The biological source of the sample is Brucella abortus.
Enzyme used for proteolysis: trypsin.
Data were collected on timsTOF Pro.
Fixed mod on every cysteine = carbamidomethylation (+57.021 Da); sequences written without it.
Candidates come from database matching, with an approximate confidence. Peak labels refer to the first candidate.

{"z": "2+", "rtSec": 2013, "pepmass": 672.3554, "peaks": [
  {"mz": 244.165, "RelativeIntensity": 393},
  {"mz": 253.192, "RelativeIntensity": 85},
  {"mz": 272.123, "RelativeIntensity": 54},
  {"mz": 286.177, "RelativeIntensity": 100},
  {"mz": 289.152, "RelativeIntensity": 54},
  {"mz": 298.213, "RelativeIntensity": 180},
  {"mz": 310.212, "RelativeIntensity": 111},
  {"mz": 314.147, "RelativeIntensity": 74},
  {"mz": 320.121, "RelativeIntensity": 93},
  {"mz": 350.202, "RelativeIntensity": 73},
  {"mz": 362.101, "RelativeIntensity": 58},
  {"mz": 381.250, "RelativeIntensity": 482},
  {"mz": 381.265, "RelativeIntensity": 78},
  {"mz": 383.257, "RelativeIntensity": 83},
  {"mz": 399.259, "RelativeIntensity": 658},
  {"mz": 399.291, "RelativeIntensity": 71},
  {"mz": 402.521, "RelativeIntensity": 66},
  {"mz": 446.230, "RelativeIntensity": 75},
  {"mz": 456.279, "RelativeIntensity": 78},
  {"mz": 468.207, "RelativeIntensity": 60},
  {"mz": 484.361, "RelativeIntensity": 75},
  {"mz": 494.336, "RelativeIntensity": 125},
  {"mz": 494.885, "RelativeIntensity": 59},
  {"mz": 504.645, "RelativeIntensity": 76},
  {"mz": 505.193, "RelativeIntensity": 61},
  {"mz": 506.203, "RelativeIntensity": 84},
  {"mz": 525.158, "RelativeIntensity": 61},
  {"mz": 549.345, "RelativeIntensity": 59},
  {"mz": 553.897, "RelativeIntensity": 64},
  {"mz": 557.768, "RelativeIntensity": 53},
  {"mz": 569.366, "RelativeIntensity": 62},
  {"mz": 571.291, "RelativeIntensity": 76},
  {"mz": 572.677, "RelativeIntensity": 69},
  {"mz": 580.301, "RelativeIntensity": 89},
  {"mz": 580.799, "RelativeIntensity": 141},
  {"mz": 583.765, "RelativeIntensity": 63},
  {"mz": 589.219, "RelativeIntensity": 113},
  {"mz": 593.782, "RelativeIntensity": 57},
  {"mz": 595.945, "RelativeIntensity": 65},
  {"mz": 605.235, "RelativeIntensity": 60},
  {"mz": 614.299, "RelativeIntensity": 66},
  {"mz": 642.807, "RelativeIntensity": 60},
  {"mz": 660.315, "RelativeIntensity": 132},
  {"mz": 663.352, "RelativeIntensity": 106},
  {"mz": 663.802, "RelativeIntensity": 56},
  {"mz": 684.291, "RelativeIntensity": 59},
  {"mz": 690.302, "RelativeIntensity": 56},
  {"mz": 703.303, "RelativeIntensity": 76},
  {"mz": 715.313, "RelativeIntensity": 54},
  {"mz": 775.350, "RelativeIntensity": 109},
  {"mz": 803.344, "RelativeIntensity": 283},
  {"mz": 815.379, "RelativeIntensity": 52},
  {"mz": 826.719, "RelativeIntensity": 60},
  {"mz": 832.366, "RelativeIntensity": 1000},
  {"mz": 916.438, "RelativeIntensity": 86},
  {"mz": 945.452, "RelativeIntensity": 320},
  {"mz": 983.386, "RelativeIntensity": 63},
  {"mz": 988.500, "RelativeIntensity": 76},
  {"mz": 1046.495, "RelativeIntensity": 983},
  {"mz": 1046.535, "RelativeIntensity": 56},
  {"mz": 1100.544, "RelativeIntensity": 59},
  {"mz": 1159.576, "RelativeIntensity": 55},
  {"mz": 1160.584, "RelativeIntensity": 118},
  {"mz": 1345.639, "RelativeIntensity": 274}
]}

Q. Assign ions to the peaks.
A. 244.17 -> y2, 446.23 -> y4, 660.32 -> y6, 775.35 -> y7, 832.37 -> y8, 945.45 -> y9, 1046.50 -> y10, 1159.58 -> y11, 580.30 -> y11(2+), 298.21 -> b3, 399.26 -> b4, 569.37 -> b6, 1100.54 -> b11, 571.29 -> y11-H2O(2+), 381.25 -> b4-H2O, 494.34 -> b5-H2O, 663.35 -> p-H2O(2+), 286.18 -> internal-AIT

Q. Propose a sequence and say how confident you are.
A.
#1 IAITIGDDVSDPK	0.99

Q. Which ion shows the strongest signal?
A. m/z 832.366: y8, the last 8 residues (GDDVSDPK), charge 1+.

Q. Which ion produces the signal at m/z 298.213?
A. The ion observed at m/z 298.213 is b3. It represents the first 3 residues (IAI), charge 1+.

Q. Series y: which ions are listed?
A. y2, y4, y6, y7, y8, y9, y10 and y11.